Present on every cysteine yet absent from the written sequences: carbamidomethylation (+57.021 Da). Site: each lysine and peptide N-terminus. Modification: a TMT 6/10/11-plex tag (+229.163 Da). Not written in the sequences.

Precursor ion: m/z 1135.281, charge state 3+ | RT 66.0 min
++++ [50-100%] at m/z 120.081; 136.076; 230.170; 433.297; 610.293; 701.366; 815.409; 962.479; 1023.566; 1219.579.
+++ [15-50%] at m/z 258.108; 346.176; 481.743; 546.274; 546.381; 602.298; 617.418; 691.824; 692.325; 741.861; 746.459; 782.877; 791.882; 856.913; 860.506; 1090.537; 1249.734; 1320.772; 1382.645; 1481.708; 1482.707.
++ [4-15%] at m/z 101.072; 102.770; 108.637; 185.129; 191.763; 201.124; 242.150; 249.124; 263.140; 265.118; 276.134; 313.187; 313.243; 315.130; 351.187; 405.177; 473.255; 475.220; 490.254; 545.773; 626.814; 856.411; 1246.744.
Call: DQEVNFQEYVTFLGALALIYNEALKG
Match confidence: very strong
Modifications: only the fixed ones
Formula: C152[13C]8H245N33[15N]2O46
Calculated monoisotopic mass: 3402.8117 Da
Bond coverage: 17 of 25
Order not shown by the fragments: D1-Q2, T11-L16, K25-G26
What each peak is: 230.170 [whole tag]; 1219.579 [b8]; 962.479 [b6]; 815.409 [b5]; 120.081 [imm F]; 433.297 [y2]; 136.076 [imm Y]; 701.366 [b4]; 1023.566 [y7]; 1090.537 [b7]; 258.108 [int QE]; 1382.645 [b9]; 617.418 [y4]; 860.506 [y6]; 1482.707 [b10 isotope]; 602.298 [b3]; 1481.708 [b10]; 546.381 [y3]; 1320.772 [y10]; 746.459 [y5]; 1249.734 [y9]; 185.129 [int AL]; 242.150 [int LGA]; 276.134 [int FQ]; 249.124 [int TF]; 473.255 [b2]; 405.177 [int FQE]; 315.130 [int NEA]; 313.187 [int GALA]; 201.124 [int VT]; 101.072 [imm Q]; 263.140 [int YV]

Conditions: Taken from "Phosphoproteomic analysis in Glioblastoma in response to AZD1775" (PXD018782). The sample comes from Homo sapiens. The digestion used trypsin. Fragmentation was done with HCD.